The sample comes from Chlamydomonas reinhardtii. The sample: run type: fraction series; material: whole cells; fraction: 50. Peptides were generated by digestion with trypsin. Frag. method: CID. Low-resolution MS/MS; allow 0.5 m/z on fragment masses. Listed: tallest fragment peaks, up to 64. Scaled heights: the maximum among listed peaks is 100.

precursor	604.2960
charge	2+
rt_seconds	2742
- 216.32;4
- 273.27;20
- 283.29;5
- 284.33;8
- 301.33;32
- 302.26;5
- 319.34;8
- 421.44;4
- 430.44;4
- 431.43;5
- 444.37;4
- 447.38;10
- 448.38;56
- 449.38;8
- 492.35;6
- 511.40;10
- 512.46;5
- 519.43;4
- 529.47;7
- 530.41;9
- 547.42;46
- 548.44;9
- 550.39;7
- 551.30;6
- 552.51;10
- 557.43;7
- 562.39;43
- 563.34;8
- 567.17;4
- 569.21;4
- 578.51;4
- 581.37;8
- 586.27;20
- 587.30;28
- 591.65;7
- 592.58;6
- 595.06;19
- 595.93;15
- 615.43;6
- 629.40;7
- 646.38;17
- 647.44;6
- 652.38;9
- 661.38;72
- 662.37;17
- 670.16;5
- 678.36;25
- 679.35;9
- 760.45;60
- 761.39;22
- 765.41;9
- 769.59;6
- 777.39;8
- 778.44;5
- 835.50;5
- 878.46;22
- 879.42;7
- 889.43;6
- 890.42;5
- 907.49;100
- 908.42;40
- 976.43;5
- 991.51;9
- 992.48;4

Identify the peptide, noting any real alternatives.
#1 NWFVVDQSGR: 99%

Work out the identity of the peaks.
273.27 (a2); 283.29 (b2-H2O); 284.33 (b2-NH3); 301.33 (b2); 319.34 (y3); 431.43 (b3-NH3); 447.38 (y4); 448.38 (b3); 449.38 (b3 13C); 519.43 (a4); 529.47 (b4-H2O); 530.41 (b4-NH3); 547.42 (b4); 548.44 (b4 13C); 562.39 (y5); 563.34 (y5 13C); 629.40 (b5-NH3); 646.38 (b5); 647.44 (b5 13C); 661.38 (y6); 662.37 (y6 13C); 760.45 (y7); 907.49 (y8); 908.42 (y8 13C); 976.43 (b8)

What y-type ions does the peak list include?
y3, y4, y5, y6, y7 and y8.

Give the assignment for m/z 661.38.
m/z 661.38 is due to y6, that is, the last 6 residues (VDQSGR), charge 1+.